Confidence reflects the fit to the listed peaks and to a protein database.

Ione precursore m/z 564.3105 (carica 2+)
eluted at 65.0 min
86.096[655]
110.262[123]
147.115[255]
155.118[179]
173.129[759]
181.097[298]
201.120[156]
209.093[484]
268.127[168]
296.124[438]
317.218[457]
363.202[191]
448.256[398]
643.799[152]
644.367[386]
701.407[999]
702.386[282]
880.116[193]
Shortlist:
1. EPSLGPVMGIK: 99%
Molecular formula: C50H86N12O15S
Monoisotopic mass: 1126.6056 Da
Matched intensity: 62%
Bonds covered: 5 of 10
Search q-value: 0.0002
Neutral mass: 1126.606 Da
Stretches of unproven order: E1-L4, P6-V7, G9-I10
What each peak is:
imm(L/I): 86.10
y1: 147.12
b2-H2O: 209.09
b3-H2O: 296.12
y3: 317.22
y4: 448.26
y6: 644.37
y7: 701.41

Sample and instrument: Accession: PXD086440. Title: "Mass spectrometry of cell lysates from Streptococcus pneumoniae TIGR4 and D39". Species in the dataset: Streptococcus pneumoniae TIGR4 and Streptococcus pneumoniae D39. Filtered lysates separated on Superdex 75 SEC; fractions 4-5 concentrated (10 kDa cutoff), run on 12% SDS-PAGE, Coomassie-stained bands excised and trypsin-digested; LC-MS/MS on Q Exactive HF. Sample details: strain: TIGR4; genotype: wild type; material: cell lysate; extract: size-exclusion fractions 4-5, >10 kDa, SDS-PAGE band. Digested with trypsin. Recorded on Q Exactive HF.